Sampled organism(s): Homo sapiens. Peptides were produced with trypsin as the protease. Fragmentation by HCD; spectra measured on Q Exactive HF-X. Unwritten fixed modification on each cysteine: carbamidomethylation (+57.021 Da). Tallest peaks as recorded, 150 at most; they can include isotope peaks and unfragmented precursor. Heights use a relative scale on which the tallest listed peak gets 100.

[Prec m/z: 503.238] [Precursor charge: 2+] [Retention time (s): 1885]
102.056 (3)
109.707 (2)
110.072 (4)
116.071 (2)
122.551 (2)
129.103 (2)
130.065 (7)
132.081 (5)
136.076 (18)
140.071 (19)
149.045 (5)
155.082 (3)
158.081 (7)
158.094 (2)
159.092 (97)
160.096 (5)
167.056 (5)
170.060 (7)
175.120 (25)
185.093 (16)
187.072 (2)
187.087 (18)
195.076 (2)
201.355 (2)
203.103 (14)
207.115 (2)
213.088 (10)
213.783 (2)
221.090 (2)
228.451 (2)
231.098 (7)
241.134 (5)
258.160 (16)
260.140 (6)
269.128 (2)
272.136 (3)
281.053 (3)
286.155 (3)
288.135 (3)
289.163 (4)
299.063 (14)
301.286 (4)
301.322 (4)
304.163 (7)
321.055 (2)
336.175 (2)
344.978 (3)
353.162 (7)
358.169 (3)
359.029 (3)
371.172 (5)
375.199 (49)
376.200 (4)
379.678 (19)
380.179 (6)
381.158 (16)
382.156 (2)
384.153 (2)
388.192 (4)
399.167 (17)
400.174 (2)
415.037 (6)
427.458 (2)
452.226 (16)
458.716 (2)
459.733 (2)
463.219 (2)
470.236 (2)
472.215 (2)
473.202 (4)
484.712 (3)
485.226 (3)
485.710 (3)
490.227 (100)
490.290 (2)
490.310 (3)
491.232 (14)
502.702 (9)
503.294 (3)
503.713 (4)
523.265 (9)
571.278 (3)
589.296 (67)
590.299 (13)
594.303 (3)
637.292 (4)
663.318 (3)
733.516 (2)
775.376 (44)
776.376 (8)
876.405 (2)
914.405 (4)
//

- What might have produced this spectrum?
  #1 ETWVDAER [near certain]

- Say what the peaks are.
  a1 at 102.056; y1-17 at 158.094; W immonium at 159.092; W immonium+i at 160.096; y1 at 175.120; DA internal at 187.072; a2 at 203.103; b2-18 at 213.088; b2 at 231.098; TW-28 internal at 260.140; y2-18 at 286.155; TW internal at 288.135; y2 at 304.163; y3 at 375.199; y3+i at 376.200; y6-17^2 at 379.678; y6-17^2+i at 380.179; y6^2 at 388.192; b3-18 at 399.167; b3-18+i at 400.174; y4-18 at 472.215; y4-17 at 473.202; y4 at 490.227; y4+i at 491.232; y5 at 589.296; y5+i at 590.299; y6 at 775.376; y6+i at 776.376

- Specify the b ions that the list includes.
  b2.

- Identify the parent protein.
  Aggrecan core protein (ACAN, P16112), residues 2339 to 2346.